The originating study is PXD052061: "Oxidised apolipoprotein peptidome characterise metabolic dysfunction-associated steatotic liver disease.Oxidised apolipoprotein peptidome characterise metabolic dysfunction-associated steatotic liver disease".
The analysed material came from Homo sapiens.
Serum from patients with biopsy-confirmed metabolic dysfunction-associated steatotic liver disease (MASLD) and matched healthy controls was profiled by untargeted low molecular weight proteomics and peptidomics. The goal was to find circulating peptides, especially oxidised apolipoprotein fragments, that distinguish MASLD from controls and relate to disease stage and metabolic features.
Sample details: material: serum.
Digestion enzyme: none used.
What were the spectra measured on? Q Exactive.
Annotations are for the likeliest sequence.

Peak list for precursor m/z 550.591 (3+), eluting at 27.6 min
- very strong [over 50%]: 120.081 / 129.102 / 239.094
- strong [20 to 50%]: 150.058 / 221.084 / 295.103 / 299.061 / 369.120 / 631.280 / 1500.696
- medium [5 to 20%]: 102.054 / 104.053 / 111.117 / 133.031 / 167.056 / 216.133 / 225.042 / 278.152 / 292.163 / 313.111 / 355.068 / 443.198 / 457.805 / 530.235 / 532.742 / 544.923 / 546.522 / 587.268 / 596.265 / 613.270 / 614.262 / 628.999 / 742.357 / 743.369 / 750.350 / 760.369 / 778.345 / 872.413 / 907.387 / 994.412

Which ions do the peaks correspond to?
150.058 = y_1 | 278.152 = y_2 | 743.369 = y_6 | 872.413 = y_7 | 443.198 = b_4 | 530.235 = b_5 | 631.280 = b_6 | 778.345 = b_7 | 907.387 = b_8 | 994.412 = b_9 | 1500.696 = b_13 | 613.270 = b_6-H2O | 614.262 = b_6-NH3 | 596.265 = b_11-H2O²⁺ | 742.357 = b_13-NH3²⁺ | 750.350 = a_7 | 544.923 = prec-NH3³⁺ | 216.133 = SK internal | 292.163 = YK internal | 102.054 = immonium E | 104.053 = immonium M | 120.081 = immonium F

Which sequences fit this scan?
NRGDSTFESKSYKM
Reliability: 0.99
Other possibilities: none close

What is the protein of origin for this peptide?
Fibrinogen alpha chain (FGA, P02671), residues 590 to 603.